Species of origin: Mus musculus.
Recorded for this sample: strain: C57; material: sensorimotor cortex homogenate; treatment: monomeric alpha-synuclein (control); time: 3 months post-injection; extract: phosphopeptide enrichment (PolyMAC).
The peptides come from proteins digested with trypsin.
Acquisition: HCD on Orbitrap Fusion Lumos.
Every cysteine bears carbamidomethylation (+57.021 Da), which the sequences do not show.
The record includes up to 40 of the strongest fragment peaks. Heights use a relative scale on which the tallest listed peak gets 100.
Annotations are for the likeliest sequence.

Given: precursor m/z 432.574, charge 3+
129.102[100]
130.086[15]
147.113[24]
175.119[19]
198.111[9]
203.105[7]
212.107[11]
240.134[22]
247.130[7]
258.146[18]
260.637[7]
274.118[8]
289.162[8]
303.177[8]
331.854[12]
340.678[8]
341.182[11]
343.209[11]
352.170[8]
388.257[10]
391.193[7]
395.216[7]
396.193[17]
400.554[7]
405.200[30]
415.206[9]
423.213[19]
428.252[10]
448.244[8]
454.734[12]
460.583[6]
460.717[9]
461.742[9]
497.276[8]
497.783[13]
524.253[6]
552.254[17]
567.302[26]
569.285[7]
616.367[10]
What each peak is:
* 129.10 = y1-H2O
* 130.09 = y1-NH3
* 147.11 = y1
* 203.11 = b3-H2O++
* 212.11 = b3++
* 258.15 = y2-NH3
* 340.68 = b5++
* 388.26 = y3
* 395.22 = a3
* 396.19 = b6-H2O++
* 405.20 = b6++
* 423.21 = b3
* 428.25 = y7-H2O++
* 454.73 = b7++
* 497.28 = y8-NH3++
* 552.25 = b4
* 616.37 = y5
Best candidate: REHEKEVLQK
Confidence in the match: 99%
PTMs: none; Share of listed intensity explained: 58%; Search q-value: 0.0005; Protein match: Stathmin (Stmn1, P54227); Position in protein: 76-85; Observed mass: 1294.700 Da